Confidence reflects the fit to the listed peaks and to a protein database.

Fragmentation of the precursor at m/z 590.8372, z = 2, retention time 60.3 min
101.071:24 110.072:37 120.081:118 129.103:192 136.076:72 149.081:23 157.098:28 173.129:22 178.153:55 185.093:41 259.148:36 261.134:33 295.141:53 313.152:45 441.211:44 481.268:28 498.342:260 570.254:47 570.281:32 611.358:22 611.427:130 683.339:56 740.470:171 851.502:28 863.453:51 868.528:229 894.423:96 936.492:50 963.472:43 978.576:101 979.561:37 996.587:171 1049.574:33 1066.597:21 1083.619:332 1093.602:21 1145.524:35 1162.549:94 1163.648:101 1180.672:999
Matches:
  PSQQELPRLL [0.99]
PTMs: none
Calculated mass: 1179.6612 Da
Mass error: -1.1 ppm
Backbone bonds with an ion: 8 of 9
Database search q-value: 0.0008
Annotated peaks:
101.071 24 imm Q
110.072 37 ?
120.081 118 ?
129.103 192 ?
136.076 72 ?
149.081 23 ?
157.098 28 a2
173.129 22 ?
178.153 55 ?
185.093 41 b2
259.148 36 ?
261.134 33 ?
295.141 53 b3-H2O
313.152 45 b3
441.211 44 b4
481.268 28 ?
498.342 260 y4
570.254 47 b5
570.281 32 ?
611.358 22 ?
611.427 130 y5
683.339 56 b6
740.470 171 y6
851.502 28 y7-NH3
863.453 51 ?
868.528 229 y7
894.423 96 ?
936.492 50 b8
963.472 43 ?
978.576 101 y8-H2O
979.561 37 y8-NH3
996.587 171 y8
1049.574 33 b9
1066.597 21 y9-NH3
1083.619 332 y9
1093.602 21 ?
1145.524 35 ?
1162.549 94 ?
1163.648 101 ?
1180.672 999 p

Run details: Biological source: Homo sapiens. These are peptides measured without any protease digest. What were the spectra measured on? Q Exactive HF.